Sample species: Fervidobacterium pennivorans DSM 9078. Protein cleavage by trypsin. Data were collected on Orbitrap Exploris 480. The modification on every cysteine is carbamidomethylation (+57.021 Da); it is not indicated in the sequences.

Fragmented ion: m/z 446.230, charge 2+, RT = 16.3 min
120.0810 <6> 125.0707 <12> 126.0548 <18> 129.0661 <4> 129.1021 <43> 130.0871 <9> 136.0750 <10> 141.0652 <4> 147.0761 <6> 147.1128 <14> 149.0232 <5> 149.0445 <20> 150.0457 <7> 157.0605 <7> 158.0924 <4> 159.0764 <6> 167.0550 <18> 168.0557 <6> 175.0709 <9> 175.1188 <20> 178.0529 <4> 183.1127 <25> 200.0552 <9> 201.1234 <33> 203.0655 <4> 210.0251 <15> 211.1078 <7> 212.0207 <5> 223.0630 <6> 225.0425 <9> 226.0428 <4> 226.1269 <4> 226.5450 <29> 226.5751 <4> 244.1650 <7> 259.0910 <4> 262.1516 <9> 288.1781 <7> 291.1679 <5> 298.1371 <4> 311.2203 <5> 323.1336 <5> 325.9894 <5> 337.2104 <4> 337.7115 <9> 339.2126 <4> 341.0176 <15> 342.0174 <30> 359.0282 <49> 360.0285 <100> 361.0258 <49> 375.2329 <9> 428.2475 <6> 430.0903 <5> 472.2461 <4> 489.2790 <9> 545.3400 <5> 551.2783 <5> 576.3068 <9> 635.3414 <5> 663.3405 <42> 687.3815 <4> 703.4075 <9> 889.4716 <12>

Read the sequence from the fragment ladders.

Since the precursor at m/z 446.230 has charge 2+, its neutral mass is 890.445 Da.

From a start of water plus a proton (19.018), the y ions read from the C-terminal end:
y1 175.1188: +156.1010 = R
y2 262.1516: +87.0328 = S
y3 375.2329: +113.0813 = L/I
y4 489.2790: +114.0461 = N
y5 576.3068: +87.0278 = S
y6 663.3405: +87.0337 = S
Delta (MH+ - last y): 228.11 = possibly D + L/I, or E + V, or M + P (order not shown)

That gives [228.11]SSNLSR; these steps do not settle the rest. Mass does not tell L from I, so L stands for either.

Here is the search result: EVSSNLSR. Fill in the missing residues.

- EV: calculated 228.111, observed 228.11
The peptide's calculated mass is 890.446 Da.

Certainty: 99%
Explained peaks:
m/z 663.3405: y6
m/z 201.1234: a2
m/z 175.1188: y1
m/z 576.3068: y5
m/z 489.2790: y4
m/z 262.1516: y2
m/z 375.2329: y3
m/z 211.1078: b2-H2O
m/z 472.2461: y4-NH3
m/z 298.1371: b3-H2O
m/z 158.0924: y1-NH3